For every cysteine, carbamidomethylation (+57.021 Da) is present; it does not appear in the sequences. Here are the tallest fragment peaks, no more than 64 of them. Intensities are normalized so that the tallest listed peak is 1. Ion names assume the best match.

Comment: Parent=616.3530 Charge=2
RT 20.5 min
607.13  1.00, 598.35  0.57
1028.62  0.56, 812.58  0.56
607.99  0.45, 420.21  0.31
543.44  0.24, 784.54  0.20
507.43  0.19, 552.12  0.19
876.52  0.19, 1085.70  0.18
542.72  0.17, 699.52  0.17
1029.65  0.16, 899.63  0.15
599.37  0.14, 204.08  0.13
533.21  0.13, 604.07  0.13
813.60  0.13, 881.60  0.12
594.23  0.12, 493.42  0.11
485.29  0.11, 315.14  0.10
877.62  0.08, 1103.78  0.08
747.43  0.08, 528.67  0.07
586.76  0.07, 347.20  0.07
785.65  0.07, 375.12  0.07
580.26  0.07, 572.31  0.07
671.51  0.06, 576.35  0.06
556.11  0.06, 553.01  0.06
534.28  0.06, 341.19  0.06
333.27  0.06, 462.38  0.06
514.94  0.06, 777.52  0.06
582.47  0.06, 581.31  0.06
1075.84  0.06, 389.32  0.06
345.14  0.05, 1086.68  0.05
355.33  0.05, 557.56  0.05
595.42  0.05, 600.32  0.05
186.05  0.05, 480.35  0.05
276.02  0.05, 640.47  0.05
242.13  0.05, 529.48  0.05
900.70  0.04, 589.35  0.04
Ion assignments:
y2	204.08
y3	333.27
y4	420.21
y5	533.21
y7	747.43
y8	876.52
b4	485.29
b6	699.52
b7	812.58
b8	899.63
b9	1028.62
b10	1085.70
b10++	543.44
b8-H2O	881.60
a6	671.51
a7	784.54
parent-H2O++	607.13
y5 isotope	534.28
b7 isotope	813.60
y8 isotope	877.62
b8 isotope	900.70
b9 isotope	1029.65
b10 isotope	1086.68
Top hit: RKAETLISEGK, probability 0.99
Precursor mass error: -1.4 ppm; Bonds covered: 7 of 10; From protein: Pseudouridine synthase (rluB, A0A0H3K887); Location: 21-31; Taxon: Staphylococcus aureus

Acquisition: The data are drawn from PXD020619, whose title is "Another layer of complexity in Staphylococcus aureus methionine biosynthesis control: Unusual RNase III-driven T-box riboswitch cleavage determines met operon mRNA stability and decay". In terms of species, the sample is from Staphylococcus aureus subsp. aureus str. Newman. The digesting enzyme was trypsin. Fragmentation was done with CID. The fragment scans are low resolution (about ±0.5 m/z).